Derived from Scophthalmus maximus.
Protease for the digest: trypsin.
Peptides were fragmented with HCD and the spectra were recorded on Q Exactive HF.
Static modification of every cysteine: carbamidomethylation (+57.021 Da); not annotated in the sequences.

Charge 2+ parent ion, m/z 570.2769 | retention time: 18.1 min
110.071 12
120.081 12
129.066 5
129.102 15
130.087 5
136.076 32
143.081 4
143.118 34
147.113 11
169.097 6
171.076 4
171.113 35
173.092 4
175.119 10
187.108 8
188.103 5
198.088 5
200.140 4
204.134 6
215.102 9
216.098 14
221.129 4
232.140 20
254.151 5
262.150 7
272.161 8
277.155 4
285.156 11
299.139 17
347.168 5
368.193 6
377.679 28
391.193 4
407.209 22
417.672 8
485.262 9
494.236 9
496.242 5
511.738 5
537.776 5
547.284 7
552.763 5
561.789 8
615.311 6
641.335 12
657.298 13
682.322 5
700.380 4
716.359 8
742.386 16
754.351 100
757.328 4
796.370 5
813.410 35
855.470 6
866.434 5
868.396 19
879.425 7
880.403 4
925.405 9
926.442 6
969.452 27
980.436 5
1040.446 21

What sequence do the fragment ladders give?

For precursor m/z 570.2769 and charge 2+: neutral mass 1138.539 Da.

With water plus a proton (19.018) as the starting point, the y ladder from the C-terminus reads:
y1 175.119: +156.101 = R
y2 232.140: +57.021 = G
y3 347.168: +115.028 = D
y4 494.236: +147.068 = F
y5 657.298: +163.062 = Y
y6 754.351: +97.053 = P
y7 868.396: +114.045 = N
y8 969.452: +101.056 = T
The last y ion falls 170.09 short of MH+, which corresponds to a gap that fits A + V, or G + L/I (order open)

b-ion series, N-terminus onward, starting at 1.007 (a proton):
b2 171.113: +170.106 = a gap that fits A + V, or G + L/I (order open)
b3 272.161: +101.048 = T

Putting the steps together: (170.106 Da)TNPYFDGR. This is not a full sequence.

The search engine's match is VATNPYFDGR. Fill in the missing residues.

Gap 170.106 -> VA (170.106)
The peptide's calculated mass is 1138.541 Da.

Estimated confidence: confident
Ion assignments:
120.081,imm. F
136.076,imm. Y
143.118,a2
171.113,b2
173.092,internal AT
175.119,y1
188.103,internal TN-CO
198.088,internal TN-H2O
216.098,internal TN
232.140,y2
254.151,b3-H2O
272.161,b3
347.168,y3
368.193,b4-H2O
377.679,y6²⁺
494.236,y4
511.738,y9-H2O²⁺
657.298,y5
754.351,y6
868.396,y7
969.452,y8